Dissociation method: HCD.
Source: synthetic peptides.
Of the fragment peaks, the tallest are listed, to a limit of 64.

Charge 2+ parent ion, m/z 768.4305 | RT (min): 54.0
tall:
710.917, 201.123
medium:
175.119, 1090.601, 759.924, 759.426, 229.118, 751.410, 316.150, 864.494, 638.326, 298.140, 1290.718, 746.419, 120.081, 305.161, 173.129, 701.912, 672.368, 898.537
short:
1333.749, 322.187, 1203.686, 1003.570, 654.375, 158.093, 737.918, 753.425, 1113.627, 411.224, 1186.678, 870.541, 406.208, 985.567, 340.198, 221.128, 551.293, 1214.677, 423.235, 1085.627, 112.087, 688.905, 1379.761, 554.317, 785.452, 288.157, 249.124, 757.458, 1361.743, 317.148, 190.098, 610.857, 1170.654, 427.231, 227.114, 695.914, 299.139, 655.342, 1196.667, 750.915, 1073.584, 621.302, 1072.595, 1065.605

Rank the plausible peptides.
  DLSISRLLSQTFR | 99%

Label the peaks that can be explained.
Imm-R-17 at 112.087 | Imm-F at 120.081 | y_1-17 at 158.093 | y_1 at 175.119 | a_2 at 201.123 | int. TF-28 at 221.128 | b_2 at 229.118 | int. TF at 249.124 | a_3 at 288.157 | b_3-18 at 298.140 | y_2-17 at 305.161 | b_3 at 316.150 | int. SQT at 317.148 | y_2 at 322.187 | y_3-17 at 406.208 | b_4-18 at 411.224 | y_3 at 423.235 | y_4 at 551.293 | y_9^2 at 554.317 | y_10^2 at 610.857 | y_5-17 at 621.302 | y_5 at 638.326 | y_11^2 at 654.375 | b_6-17 at 655.342 | b_6 at 672.368 | y_12-18^2 at 701.912 | y_12^2 at 710.917 | y_6 at 751.410 | a_7 at 757.458 | p-18^2 at 759.426 | p-17^2 at 759.924 | b_7 at 785.452 | y_7 at 864.494 | a_8 at 870.541 | b_8 at 898.537 | b_9 at 985.567 | y_8-17 at 1003.570 | a_10 at 1085.627 | y_9-17 at 1090.601 | b_10 at 1113.627 | a_11 at 1186.678 | b_11-18 at 1196.667 | y_10-17 at 1203.686 | b_11 at 1214.677 | y_11-17 at 1290.718 | a_12 at 1333.749 | b_12 at 1361.743